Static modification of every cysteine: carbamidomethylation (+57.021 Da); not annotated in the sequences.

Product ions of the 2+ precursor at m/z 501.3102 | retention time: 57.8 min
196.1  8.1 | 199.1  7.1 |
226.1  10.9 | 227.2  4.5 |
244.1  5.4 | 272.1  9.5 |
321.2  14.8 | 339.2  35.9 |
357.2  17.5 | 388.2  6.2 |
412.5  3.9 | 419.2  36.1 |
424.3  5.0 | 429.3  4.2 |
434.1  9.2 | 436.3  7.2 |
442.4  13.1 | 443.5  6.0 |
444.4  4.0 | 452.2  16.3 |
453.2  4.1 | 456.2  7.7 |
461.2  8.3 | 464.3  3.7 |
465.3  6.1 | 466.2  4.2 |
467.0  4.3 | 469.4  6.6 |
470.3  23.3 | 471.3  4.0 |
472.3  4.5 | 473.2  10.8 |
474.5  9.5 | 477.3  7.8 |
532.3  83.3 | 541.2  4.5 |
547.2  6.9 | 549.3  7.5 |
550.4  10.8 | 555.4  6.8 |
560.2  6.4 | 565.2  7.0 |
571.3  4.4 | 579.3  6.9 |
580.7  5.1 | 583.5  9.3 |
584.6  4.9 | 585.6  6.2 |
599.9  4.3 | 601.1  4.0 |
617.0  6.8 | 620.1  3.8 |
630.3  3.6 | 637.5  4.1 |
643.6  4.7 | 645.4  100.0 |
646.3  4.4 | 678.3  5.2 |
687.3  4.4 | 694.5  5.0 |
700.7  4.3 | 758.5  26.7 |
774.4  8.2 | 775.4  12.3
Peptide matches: {"(fo)-SKLILFPR": "toss-up, 40%", "S(fo)KLILFPR": "long shot, 25%", "SK(fo)LILFPR": "long shot, 25%"}
Precursor neutral mass: 1000.606 Da
Labelled peaks (top candidate):
  645.4 y5
  532.3 y4
  419.2 y3
  339.2 b3-H2O
  758.5 y6
  470.3 b4
  357.2 b3
  452.2 b4-H2O
  226.1 b2-H2O
  272.1 y2
  583.5 b5
  244.1 b2
  646.3 y5 iso1
  471.3 b4 iso1

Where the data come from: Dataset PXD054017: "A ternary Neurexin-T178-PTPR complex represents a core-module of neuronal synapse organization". The study covers Mus musculus and Rattus norvegicus. Conditions of this sample: material: brain membrane fraction; treatment: affinity purification with anti-GBRG2; method: Orbitrap Elite, CID top10. Digestion was done with trypsin. For these spectra the fragmentation method was CID. Fragment tolerance: 0.5 m/z.